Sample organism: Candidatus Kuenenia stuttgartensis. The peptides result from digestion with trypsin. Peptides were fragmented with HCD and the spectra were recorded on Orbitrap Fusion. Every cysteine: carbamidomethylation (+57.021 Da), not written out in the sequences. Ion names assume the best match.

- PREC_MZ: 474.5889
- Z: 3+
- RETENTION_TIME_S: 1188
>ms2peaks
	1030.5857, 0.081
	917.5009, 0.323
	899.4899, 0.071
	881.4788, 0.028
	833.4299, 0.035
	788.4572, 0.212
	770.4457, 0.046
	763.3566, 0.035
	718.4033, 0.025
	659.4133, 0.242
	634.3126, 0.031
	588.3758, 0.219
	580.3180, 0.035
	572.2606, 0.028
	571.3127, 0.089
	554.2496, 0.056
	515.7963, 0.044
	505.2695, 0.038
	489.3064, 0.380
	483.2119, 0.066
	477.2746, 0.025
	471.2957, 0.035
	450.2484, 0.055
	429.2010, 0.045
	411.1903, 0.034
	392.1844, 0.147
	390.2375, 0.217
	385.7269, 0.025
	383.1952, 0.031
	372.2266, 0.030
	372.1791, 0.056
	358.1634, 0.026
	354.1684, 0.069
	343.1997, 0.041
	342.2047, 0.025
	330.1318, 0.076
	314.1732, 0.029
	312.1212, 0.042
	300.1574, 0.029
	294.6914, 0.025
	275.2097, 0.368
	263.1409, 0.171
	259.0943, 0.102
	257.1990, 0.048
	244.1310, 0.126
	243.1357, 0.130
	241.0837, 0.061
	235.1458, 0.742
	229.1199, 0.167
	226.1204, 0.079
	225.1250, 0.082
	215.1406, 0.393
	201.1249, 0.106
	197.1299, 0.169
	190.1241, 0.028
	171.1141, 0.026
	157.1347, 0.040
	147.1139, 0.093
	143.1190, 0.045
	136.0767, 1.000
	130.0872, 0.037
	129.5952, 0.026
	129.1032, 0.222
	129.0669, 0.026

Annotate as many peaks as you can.
147.1139 y1+ +K
275.2097 y2+ +K
390.2375 y3+ +D
489.3064 y4+ +V
588.3758 y5+ +V
294.6914 y5++
659.4133 y6+ +A
788.4572 y7+ +E
917.5009 y8+ +E
1030.5857 y9+ +I
515.7963 y9++
580.3180 y10++ +E
263.1409 b2+ +YV
392.1844 b3+ +E
505.2695 b4+ +I
634.3126 b5+ +E
763.3566 b6+ +E
129.1032 y1-H2O+
130.0872 y1-NH3+
257.1990 y2-H2O+
129.5952 y2-NH3++
372.2266 y3-H2O+
471.2957 y4-H2O+
770.4457 y7-H2O+
385.7269 y7-H2O++
899.4899 y8-H2O+
450.2484 y8-H2O++
571.3127 y10-H2O++
235.1458 a2+
477.2746 a4+
143.1190 internal-AV-CO
171.1141 internal-AV
201.1249 internal-VE-CO
215.1406 internal-EI-CO
225.1250 internal-EI-H2O
229.1199 internal-VE
241.0837 internal-EE-H2O
243.1357 internal-EI
244.1310 internal-DK
259.0943 internal-EE
300.1574 internal-EAV
312.1212 internal-EEA-H2O
314.1732 internal-VVD
330.1318 internal-EEA
342.2047 internal-VEI
343.1997 internal-VDK
354.1684 internal-EIE-H2O
372.1791 internal-EIE
429.2010 internal-EEAV
136.0767 immonium Y

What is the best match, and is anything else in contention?
YVEIEEAVVDKK (prob. 0.99)

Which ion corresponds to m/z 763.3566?
Ion: b6+. m/z: 763.3566. Corresponds to the first 6 residues (YVEIEE), charge 1+.

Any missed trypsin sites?
The enzyme failed to cut after K11, giving a count of 1.

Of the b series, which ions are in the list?
b2, b3, b4, b5 and b6.